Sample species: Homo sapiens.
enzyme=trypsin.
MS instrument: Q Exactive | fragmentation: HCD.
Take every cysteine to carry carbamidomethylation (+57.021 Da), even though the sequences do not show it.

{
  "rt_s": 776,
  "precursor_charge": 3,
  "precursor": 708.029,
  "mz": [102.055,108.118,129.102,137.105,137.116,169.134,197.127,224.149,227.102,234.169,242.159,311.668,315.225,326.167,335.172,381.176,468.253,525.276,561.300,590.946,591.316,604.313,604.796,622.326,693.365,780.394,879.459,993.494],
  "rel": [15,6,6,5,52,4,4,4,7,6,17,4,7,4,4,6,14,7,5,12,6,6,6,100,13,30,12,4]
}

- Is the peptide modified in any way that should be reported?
  Yes, it bears a heavy SILAC label on K1, a heavy SILAC label on K6 and a heavy SILAC label on K20.

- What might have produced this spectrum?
  K[Label:13C(6)15N(2)]PVEEK[Label:13C(6)15N(2)]SEEGNVSAPGPESK[Label:13C(6)15N(2)]
How sure: 99%
Other contenders: -

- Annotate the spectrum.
    102.055 Imm-E
  137.116 y1-H2O
  169.134 internal-PV-CO
  197.127 internal-PV
  224.149 y2-H2O
  227.102 internal-PE
  234.169 b2
  242.159 y2
  311.668 y6^2+
  315.225 b3-H2O
  381.176 internal-PGPE
  468.253 y4
  525.276 y5
  591.316 b5
  604.313 y6-H2O
  622.326 y6
  693.365 y7
  780.394 y8
  879.459 y9
  993.494 y10